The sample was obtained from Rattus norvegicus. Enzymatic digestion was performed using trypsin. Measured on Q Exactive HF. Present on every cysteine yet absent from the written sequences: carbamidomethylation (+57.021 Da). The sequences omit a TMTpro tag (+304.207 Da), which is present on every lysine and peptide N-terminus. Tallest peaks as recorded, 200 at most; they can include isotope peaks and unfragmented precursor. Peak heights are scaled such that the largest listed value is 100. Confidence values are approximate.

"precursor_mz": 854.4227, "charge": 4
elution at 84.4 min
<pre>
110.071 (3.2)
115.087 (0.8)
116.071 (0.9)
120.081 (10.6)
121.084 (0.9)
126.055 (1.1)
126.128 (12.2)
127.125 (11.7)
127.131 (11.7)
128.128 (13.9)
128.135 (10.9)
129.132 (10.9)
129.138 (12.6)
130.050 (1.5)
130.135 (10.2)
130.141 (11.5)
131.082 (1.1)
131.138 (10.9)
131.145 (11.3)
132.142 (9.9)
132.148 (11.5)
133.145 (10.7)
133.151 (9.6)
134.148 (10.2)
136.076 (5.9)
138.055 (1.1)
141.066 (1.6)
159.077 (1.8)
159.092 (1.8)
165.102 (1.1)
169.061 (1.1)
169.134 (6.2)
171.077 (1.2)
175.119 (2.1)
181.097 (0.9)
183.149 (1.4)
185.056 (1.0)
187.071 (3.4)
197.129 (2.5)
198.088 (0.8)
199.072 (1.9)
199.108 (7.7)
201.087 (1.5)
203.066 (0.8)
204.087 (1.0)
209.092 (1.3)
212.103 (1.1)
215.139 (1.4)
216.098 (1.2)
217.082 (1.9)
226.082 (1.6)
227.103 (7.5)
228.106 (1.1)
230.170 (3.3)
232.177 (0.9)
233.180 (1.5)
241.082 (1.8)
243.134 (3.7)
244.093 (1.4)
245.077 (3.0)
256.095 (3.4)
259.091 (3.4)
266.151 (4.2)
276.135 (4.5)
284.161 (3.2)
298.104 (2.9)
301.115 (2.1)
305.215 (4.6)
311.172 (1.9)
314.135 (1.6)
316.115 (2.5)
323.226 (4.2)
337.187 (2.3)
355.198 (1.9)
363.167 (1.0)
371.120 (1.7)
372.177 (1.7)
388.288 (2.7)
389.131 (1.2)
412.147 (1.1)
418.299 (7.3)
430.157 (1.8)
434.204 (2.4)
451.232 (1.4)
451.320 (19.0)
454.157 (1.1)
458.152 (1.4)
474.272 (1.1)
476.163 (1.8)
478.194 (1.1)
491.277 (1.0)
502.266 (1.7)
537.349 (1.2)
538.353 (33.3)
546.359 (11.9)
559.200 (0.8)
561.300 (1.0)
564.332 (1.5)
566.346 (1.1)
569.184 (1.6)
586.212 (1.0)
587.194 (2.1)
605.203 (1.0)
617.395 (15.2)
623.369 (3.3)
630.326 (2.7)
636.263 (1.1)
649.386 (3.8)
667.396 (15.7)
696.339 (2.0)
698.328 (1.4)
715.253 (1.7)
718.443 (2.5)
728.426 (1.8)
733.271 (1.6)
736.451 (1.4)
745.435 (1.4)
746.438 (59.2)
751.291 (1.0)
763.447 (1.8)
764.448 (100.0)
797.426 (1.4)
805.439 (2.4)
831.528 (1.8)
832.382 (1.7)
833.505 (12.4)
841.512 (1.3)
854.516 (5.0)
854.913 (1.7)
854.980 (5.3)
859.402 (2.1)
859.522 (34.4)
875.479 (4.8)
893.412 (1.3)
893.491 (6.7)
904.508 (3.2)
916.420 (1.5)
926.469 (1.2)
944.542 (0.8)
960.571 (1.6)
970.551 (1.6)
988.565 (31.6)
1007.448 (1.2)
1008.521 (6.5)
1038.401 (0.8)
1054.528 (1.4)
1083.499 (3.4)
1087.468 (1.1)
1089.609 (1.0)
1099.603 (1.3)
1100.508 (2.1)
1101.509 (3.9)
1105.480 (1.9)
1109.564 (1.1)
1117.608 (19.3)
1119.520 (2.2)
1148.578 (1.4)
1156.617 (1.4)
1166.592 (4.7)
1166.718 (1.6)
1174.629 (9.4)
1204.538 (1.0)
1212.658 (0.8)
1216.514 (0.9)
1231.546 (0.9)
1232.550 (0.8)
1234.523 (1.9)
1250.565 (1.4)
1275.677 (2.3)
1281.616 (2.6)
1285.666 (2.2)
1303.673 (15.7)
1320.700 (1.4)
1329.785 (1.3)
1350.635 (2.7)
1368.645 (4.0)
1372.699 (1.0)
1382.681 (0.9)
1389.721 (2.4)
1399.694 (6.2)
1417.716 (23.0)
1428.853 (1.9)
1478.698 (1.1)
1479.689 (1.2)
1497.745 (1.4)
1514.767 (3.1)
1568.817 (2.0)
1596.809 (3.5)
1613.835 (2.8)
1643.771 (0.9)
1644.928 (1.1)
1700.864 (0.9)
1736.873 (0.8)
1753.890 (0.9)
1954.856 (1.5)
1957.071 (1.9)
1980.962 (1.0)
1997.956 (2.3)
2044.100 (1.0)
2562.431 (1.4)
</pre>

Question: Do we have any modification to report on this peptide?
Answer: The answer is no.

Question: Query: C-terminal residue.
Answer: K, lysine.

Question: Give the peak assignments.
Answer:
  120.081 F immonium
  121.084 F immonium 13C
  126.128 reporter
  127.125 reporter
  127.131 reporter
  128.128 reporter
  128.135 reporter
  129.132 reporter
  129.138 reporter
  130.135 reporter
  130.141 reporter
  131.082 internal-SA-CO
  131.138 reporter
  131.145 reporter
  132.142 reporter
  132.148 reporter
  133.145 reporter
  133.151 reporter
  134.148 reporter
  141.066 internal-SA-H2O
  159.077 internal-SA
  169.061 internal-EG-H2O
  169.134 internal-PV-CO
  185.056 internal-SD-H2O
  187.071 internal-EG
  197.129 internal-PV
  198.088 internal-QS-H2O
  199.072 internal-TD-H2O
  199.108 internal-EP-CO
  201.087 internal-AE
  203.066 internal-SD
  209.092 internal-EP-H2O
  212.103 internal-NP
  215.139 internal-EL-CO
  216.098 internal-QS
  217.082 internal-TD
  226.082 internal-EN-H2O
  227.103 internal-EP
  228.106 internal-EP 13C
  241.082 internal-EE-H2O
  243.134 internal-EL
  244.093 internal-EN
  245.077 internal-DE
  259.091 internal-EE
  266.151 internal-PVS-H2O
  276.135 internal-FQ
  284.161 internal-PVS
  298.104 internal-EEG-H2O
  301.115 internal-GEN
  305.215 cleaved tag
  311.172 internal-NPV
  314.135 internal-PES
  316.115 internal-EEG
  355.198 internal-PVSA
  363.167 internal-FQS
  372.177 internal-ELE
  389.131 internal-DGTD
  418.299 b1+
  430.157 internal-EGEN
  434.204 internal-SAFQ
  451.320 y1+
  478.194 internal-FQSD
  502.266 internal-PVSAF
  538.353 y2+
  546.359 b2+
  617.395 b3+
  630.326 internal-PVSAFQ
  649.386 y3-H2O+
  667.396 y3+
  718.443 a4+
  728.426 b4-H2O+
  746.438 b4+
  764.448 y4+
  831.528 a5+
  841.512 b5-H2O+
  859.522 b5+
  875.479 y5-H2O+
  893.491 y5+
  960.571 a6+
  970.551 b6-H2O+
  988.565 b6+
  1008.521 y6+
  1089.609 a7+
  1099.603 b7-H2O+
  1109.564 y7+
  1117.608 b7+
  1148.578 y8-H2O+
  1156.617 b8-H2O+
  1166.592 y8+
  1174.629 b8+
  1275.677 a9+
  1281.616 y9+
  1285.666 b9-H2O+
  1303.673 b9+
  1350.635 y10-H2O+
  1368.645 y10+
  1389.721 a10+
  1399.694 b10-H2O+
  1417.716 b10+
  1478.698 y11-H2O+
  1479.689 y11-NH3+
  1497.745 b11-NH3+
  1514.767 b11+
  1596.809 b12-NH3+
  1613.835 b12+
  1643.771 y12+
  1700.864 b13+
  1753.890 b14-H2O+
  1997.956 y16+

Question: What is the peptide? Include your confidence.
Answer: LQAELEEGENPVSAFQSDGTDEPESK [0.99]

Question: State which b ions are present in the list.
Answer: b1, b2, b3, b4, b5, b6, b7, b8, b9, b10, b11, b12 and b13.

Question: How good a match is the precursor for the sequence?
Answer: Theoretical m/z 854.4225; mass error +0.3 ppm.

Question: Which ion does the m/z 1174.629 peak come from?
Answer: m/z 1174.629: b8+, the first 8 residues (LQAELEEG), charge 1+.

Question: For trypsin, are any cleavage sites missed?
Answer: No missed cleavages.